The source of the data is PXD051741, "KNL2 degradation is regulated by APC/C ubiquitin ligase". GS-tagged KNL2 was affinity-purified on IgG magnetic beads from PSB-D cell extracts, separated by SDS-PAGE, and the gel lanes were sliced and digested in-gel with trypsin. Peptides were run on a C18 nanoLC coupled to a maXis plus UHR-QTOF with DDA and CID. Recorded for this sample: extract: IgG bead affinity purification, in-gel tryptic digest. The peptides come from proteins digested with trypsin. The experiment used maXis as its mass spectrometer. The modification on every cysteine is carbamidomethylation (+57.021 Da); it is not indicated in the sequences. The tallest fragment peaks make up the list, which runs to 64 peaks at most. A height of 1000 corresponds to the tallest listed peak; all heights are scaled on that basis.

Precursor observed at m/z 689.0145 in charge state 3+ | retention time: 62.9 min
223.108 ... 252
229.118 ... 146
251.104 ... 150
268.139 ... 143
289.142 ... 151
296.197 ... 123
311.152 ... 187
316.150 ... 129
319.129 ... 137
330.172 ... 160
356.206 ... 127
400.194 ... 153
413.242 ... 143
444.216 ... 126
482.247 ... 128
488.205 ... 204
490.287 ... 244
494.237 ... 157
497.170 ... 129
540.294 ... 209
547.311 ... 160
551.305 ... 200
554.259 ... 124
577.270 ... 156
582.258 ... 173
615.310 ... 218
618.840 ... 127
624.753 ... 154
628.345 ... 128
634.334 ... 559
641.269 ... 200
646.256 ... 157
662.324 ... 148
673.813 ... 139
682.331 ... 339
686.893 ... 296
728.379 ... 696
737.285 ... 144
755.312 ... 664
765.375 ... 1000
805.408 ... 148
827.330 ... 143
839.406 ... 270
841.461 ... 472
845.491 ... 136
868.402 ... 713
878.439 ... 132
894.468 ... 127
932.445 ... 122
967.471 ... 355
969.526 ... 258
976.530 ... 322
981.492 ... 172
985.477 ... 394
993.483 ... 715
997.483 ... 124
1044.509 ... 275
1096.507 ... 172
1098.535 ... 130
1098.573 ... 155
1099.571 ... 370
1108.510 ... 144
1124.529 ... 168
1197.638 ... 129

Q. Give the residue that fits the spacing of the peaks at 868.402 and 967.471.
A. Taking the difference yields 99.069, in agreement with valine (V), residue mass 99.068.

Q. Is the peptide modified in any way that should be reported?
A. Yes, record oxidation on M13.

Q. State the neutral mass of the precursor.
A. That works out to 2064.022 Da: (m/z − 1.00728) × 3.

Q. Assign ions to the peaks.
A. 494.237 -> y4 | 641.269 -> y5 +M[+15.9949] | 755.312 -> y6 +N | 868.402 -> y7 +I | 967.471 -> y8 +V | 1096.507 -> y9 +E | 615.310 -> b5 | 728.379 -> b6 +I | 841.461 -> b7 +L | 969.526 -> b8 +Q | 1098.573 -> b9 +E | 1197.638 -> b10 +V | 577.270 -> y5-CH4SO

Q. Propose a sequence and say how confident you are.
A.
* KIDEEILQEVINM[+15.9949]GFDR (99%)
Apparently also in the isolation window: SYMDIMSMIQR/2 at m/z 687.81, with 251.104 -> b2 | 497.170 -> b4 | 634.334 -> y5 | 765.375 -> y6 | 993.483 -> y8 | 1124.529 -> y9